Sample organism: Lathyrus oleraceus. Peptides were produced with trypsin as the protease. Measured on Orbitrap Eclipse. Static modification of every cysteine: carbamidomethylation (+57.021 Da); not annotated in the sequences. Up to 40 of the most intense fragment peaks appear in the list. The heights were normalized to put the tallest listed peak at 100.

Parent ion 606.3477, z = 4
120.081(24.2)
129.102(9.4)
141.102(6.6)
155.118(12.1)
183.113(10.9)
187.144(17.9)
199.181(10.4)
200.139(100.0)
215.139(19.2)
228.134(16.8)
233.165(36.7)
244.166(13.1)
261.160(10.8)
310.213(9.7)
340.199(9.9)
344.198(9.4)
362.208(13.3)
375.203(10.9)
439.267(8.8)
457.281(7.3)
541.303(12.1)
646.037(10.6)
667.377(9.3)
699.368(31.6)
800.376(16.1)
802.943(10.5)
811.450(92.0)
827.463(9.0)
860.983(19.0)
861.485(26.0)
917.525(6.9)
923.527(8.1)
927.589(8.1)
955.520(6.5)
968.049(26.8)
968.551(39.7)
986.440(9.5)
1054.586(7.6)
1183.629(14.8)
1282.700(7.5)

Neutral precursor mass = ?
2421.362 Da, calculated as (m/z − 1.00728) × 4.

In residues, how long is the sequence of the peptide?
Residues: 21.

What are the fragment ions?
y2 244.166, y6 699.368, y7 827.463, y8 955.520, y9 1054.586, y10 1183.629, y11 1282.700, y14(2+) 811.450, y14(3+) 541.303, y15(2+) 860.983, y16(2+) 917.525, y17(2+) 968.049, b2 228.134, b3 375.203, y1-H2O 129.102, y14-NH3(2+) 802.943, a2 200.139, internal IT-CO 187.144, internal IT 215.139, internal IF-CO 233.165, internal IF 261.160, internal LVP 310.213, internal PNK 340.199, internal FIT-H2O 344.198, internal FIT 362.208, internal VPNK 439.267, internal PNKVEV 667.377, F immonium 120.081, y15(2+) iso1 861.485, y17(2+) iso1 968.551

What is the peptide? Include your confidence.
NIFITLVPNKVEVQKPQETPK (0.99)

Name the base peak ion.
At m/z 200.139: a2, corresponding to the first 2 residues (NI), charge 1+, minus CO.

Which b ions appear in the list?
b2 and b3.